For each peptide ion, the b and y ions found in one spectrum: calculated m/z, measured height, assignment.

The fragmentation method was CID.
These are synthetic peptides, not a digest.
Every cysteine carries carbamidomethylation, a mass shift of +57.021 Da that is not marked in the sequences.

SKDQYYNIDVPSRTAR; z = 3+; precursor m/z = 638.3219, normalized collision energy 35
(216.134 4) b2 | (331.161 3) b3 | (344.198 4) y6++ | (393.733 92) y7++ | (451.246 2) y8++ | (459.220 1) b4 | (507.788 2) y9++ | (564.254 2) b9++ | (564.810 9) y10++ | (590.337 1) y5
(613.788 3) b10++ | (622.283 6) b5 | (646.341 9) y11++ | (687.390 3) y6 | (705.830 2) b12++ | (727.873 26) y12++ | (783.881 10) b13++ | (785.346 3) b6 | (786.458 8) y7 | (791.902 31) y13++
(834.405 2) b14++ | (849.416 100) y14++ | (869.923 1) b15++ | (913.463 4) y15++ | (1012.473 1) b8 | (1127.500 22) b9 | (1128.612 10) y10

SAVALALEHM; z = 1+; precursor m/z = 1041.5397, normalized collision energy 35
(416.160 6) y3 | (442.266 3) b5 | (513.303 22) b6 | (529.244 16) y4 | (600.281 16) y5 | (626.387 20) b7 | (713.365 11) y6 | (755.430 33) b8 | (784.402 18) y7 | (883.471 7) y8
(892.489 100) b9 | (954.508 6) y9

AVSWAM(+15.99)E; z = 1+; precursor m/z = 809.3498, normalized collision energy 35
(295.096 19) y2 | (366.133 38) y3 | (444.224 5) b4 | (515.261 32) b5 | (552.212 44) y4 | (639.244 100) y5 | (662.297 47) b6 | (738.313 2) y6

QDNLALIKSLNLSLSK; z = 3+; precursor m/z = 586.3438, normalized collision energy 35
(234.145 14) y2 | (244.093 10) b2 | (331.198 2) y6++ | (347.229 13) y3 | (358.136 6) b3 | (387.740 2) y7++ | (431.256 3) y8++ | (434.261 59) y4 | (448.764 2) b8++ | (471.220 12) b4
(492.280 6) b9++ | (495.303 89) y9++ | (542.257 50) b5 | (547.345 100) y5 | (548.822 44) b10++ | (551.845 72) y10++ | (608.387 36) y11++ | (643.906 39) y12++ | (655.341 21) b6 | (661.388 10) y6
(662.385 3) b12++ | (700.448 11) y13++ | (705.901 5) b13++ | (757.469 45) y14++ | (762.443 6) b14++ | (768.425 23) b7 | (774.472 3) y7 | (805.959 10) b15++ | (814.983 13) y15++ | (861.504 2) y8
(896.520 1) b8 | (983.552 2) b9 | (989.599 16) y9 | (1102.683 2) y10 | (1215.767 2) y11

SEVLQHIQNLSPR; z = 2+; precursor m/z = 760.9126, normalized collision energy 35
(217.082 3) b2 | (272.172 13) y2 | (316.150 21) b3 | (359.204 27) y3 | (429.234 11) b4 | (468.251 8) b8++ | (472.288 8) y4 | (482.770 23) y8++ | (525.272 2) b9++ | (546.799 2) y9++
(557.293 5) b5 | (586.331 39) y5 | (603.341 23) y10++ | (652.875 47) y11++ | (694.352 34) b6 | (714.389 71) y6 | (717.397 5) y12++ | (807.436 36) b7 | (827.473 58) y7 | (935.495 19) b8
(964.532 100) y8 | (1049.537 7) b9 | (1092.591 39) y9 | (1162.621 35) b10 | (1205.675 8) y10 | (1249.654 14) b11 | (1346.706 1) b12